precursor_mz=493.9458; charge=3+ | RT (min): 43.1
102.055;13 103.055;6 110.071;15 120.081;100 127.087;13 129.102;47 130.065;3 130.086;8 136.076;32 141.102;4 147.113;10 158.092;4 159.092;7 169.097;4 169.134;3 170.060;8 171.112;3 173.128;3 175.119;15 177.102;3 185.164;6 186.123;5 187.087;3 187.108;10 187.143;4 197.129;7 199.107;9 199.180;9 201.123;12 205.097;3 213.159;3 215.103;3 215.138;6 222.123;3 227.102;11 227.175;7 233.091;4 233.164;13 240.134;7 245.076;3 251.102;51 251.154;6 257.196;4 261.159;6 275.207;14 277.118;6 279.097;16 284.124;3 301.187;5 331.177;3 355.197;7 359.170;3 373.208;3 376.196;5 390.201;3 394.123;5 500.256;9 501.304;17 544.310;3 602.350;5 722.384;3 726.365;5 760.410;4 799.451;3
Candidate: FGK[+43.0058]LFEITPEKK
How sure: possible, 40%
Precursor neutral mass: 1478.816 Da
What each peak is: 102.06 (imm. E), 120.08 (imm. F), 129.10 (y1-18), 130.09 (y1-17), 147.11 (y1), 177.10 (a2), 187.09 (b2-18), 205.10 (b2), 251.15 (y4^2), 257.20 (y2-18), 275.21 (y2), 355.20 (int PEK), 359.17 (b3-17), 376.20 (b3), 390.20 (int LFE), 501.30 (y4), 544.31 (y9-17^2), 602.35 (y5)

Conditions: Digestion enzyme: trypsin. Fragmentation | HCD.